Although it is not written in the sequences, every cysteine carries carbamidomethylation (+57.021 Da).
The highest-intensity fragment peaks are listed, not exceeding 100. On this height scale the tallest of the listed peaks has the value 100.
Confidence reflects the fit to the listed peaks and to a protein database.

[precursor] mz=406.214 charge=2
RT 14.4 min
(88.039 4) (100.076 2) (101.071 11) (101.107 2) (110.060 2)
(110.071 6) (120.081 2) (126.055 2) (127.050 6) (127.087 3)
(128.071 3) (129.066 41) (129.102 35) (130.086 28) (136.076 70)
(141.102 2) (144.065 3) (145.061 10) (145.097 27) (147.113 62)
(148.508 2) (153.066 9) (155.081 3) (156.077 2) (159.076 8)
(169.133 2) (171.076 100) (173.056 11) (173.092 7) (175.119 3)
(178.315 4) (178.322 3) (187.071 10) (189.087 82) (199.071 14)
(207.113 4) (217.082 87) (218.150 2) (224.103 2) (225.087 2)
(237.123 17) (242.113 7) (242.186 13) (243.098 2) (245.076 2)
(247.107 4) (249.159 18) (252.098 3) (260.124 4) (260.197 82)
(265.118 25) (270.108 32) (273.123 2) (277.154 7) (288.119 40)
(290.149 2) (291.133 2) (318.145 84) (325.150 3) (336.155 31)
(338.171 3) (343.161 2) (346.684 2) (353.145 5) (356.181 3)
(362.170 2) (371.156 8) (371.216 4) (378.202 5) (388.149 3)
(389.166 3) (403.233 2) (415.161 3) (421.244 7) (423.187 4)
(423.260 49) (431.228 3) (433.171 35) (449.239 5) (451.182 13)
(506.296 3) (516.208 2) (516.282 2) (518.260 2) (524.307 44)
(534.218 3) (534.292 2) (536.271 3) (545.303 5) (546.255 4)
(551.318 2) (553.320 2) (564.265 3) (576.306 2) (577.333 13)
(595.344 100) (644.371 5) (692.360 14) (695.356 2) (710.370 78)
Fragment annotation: y5 (595.344), b2 (217.082), internal ATY-H2O (318.145), y2 (260.197), a2 (189.087), y6 (710.370), imm. Y (136.076), y1 (147.113), y3 (423.260), y4 (524.307), b3 (288.119), y1-H2O (129.102), b3-H2O (270.108), internal ATY (336.155), y1-NH3 (130.086), internal AT-CO (145.097), internal TY (265.118), internal YL-CO (249.159), internal TY-CO (237.123), b2-H2O (199.071), y6-H2O (692.360), y5-H2O (577.333), internal DATY (451.182), y2-H2O (242.186), internal DA (187.071), b4-H2O (371.156), internal DA-CO (159.076), internal AT (173.092), internal YL (277.154), internal ATYL (449.239), internal TYL (378.202), a3 (260.124), internal TY-H2O (247.107), imm. D (88.039), b5-H2O (534.218), y4-H2O (506.296), b4 (389.166), internal AT-H2O (155.081), y6-H2O 2+ (346.684), imm. K (101.107)
Leading candidate: TDATYLK
Confidence in the match: 0.99
Modifications: none
Calculated mass: 810.4123 Da
Cleavages seen: 6 of 6
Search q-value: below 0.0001
Neutral mass: 810.413 Da
Residues whose order the peaks leave open: none

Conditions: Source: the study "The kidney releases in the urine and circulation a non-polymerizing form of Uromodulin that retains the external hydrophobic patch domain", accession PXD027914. The peptides come from proteins digested with trypsin. Fragmented by HCD.